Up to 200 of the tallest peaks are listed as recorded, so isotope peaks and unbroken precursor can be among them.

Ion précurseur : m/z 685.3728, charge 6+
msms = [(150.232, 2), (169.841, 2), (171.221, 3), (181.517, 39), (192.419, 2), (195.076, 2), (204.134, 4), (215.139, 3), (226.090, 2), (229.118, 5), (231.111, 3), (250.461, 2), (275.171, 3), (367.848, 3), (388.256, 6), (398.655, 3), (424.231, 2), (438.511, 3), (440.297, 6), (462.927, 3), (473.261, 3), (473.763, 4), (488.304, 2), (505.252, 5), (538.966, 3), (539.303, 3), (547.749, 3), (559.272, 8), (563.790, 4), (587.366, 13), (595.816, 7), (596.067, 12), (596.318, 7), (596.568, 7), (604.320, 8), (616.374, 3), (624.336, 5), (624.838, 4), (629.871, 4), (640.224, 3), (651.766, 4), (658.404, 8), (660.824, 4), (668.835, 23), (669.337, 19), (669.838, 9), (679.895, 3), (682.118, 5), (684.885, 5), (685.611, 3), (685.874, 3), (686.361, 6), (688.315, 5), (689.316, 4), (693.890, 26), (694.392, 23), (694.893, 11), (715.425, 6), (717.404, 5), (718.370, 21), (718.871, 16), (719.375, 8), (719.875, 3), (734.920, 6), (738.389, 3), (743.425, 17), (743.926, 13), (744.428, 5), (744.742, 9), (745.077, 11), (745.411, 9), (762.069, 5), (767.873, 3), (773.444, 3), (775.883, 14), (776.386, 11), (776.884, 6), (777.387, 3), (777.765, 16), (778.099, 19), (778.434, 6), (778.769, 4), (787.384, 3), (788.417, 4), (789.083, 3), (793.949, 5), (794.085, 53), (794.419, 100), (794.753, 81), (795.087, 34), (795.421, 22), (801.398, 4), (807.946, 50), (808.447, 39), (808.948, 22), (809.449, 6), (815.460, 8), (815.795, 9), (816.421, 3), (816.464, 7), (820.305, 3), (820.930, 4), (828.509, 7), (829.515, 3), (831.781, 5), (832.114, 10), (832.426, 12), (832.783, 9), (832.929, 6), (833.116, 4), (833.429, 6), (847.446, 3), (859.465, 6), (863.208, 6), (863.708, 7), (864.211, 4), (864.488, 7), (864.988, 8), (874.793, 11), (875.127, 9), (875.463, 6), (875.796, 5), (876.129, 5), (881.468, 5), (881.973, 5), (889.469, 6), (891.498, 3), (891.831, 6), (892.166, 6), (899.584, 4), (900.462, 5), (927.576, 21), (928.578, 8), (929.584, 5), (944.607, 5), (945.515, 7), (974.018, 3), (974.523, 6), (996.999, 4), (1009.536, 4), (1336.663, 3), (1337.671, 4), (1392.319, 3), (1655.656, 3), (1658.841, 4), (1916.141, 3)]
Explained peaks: 204.134 [y2], 229.118 [EV internal], 275.171 [y3], 388.256 [y4], 440.297 [b4], 462.927 [b13+++], 505.252 [PAGHAA internal], 538.966 [b15+++], 539.303 [b15+++ iso1], 587.366 [b5], 658.404 [b6], 668.835 [y12++], 669.337 [y12++ iso1], 669.838 [y12++ iso2], 693.890 [b13++], 694.392 [b13++ iso1], 694.893 [b13++ iso2], 715.425 [b7], 718.370 [y13++], 718.871 [y13++ iso1], 719.375 [y13++ iso2], 719.875 [y13++ iso3], 743.425 [b14++], 743.926 [b14++ iso1], 744.428 [b14++ iso2], 744.742 [b22+++], 745.077 [b22+++ iso1], 745.411 [b22+++ iso2], 775.883 [y14++], 776.386 [y14++ iso1], 776.884 [y14++ iso2], 777.387 [y14++ iso3], 777.765 [b23+++], 778.099 [b23+++ iso1], 778.434 [b23+++ iso2], 778.769 [b23+++ iso3], 794.085 [y23+++], 794.419 [y23+++ iso1], 794.753 [y23+++ iso2], 795.087 [y23+++ iso3], 807.946 [b15++], 808.447 [b15++ iso1], 808.948 [b15++ iso2], 809.449 [b15++ iso3], 815.460 [b24+++], 815.795 [b24+++ iso1], 828.509 [b8], 829.515 [b8 iso1], 831.781 [y24+++], 832.114 [y24+++ iso1], 832.426 [y15++], 832.929 [y15++ iso1], 833.429 [y15++ iso2], 859.465 [y8], 864.488 [b16++], 864.988 [b16++ iso1], 874.793 [y25+++], 875.127 [y25+++ iso1], 875.463 [y25+++ iso2], 875.796 [y25+++ iso3], 891.498 [b26+++], 891.831 [b26+++ iso1], 892.166 [b26+++ iso2], 899.584 [a9], 927.576 [b9], 928.578 [b9 iso1], 929.584 [b9 iso2], 974.018 [y18++], 974.523 [y18++ iso1], 1009.536 [y19++], 1336.663 [y12], 1337.671 [y12 iso1]
Potential peptides:
1. RVLAFAGLVKDSEVELPAGHAAVIIDVPNHEAVWDLAGK (0.99)
Modifications: none
Chemical formula: C187H296N50O54
Bonds covered: 22 of 38
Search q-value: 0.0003
Protein match: Thioredoxin domain-containing protein (CHLRE_02g093750v5, A0A2K3E1G0)
Protein's organism: Chlamydomonas reinhardtii

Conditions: Species: Chlamydomonas reinhardtii. Conditions of this sample: strain: CC-4422 (dhc1b-3, mt+); genotype: dhc1b-3 temperature-sensitive dynein-2 heavy chain mutant; material: cilia; treatment: 34 °C for 10 hours, in situ DSSO cross-linking; medium: Tris-acetate-phosphate (TAP); extract: DSSO cross-linked peptides, size exclusion chromatography fraction; fraction: SEC B2. The digestion used trypsin. The mass spectrometer was Orbitrap Eclipse.